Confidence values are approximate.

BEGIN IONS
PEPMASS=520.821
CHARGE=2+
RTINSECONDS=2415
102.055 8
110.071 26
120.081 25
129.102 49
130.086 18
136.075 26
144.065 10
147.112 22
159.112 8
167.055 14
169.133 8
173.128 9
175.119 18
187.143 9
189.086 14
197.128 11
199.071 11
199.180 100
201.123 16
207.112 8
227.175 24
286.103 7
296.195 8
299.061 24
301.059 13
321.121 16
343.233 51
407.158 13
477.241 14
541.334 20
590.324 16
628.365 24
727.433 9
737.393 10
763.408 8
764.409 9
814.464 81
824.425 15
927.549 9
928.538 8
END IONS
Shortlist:
#1 IISVSPTPVK (secure)
Formula: C48H85N11O14; Explained intensity: 58%; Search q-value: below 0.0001; Protein match: Guanylate kinase-associated protein mars (mars, Q7K3L1); Residues: 45-54; Observed mass: 1039.627 Da
Explained peaks: 129.102 [y1-18]; 130.086 [y1-17]; 147.112 [y1]; 169.133 [internal-PV-28]; 173.128 [internal-IS-28]; 197.128 [internal-PV]; 199.180 [a2]; 201.123 [internal-IS]; 227.175 [b2]; 296.195 [b3-18]; 343.233 [y3]; 541.334 [y5]; 628.365 [y6]; 727.433 [y7]; 814.464 [y8]; 927.549 [y9]

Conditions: This one is from Drosophila melanogaster. Digest: trypsin. The fragmentation method was HCD, and the measurements were made on Q Exactive.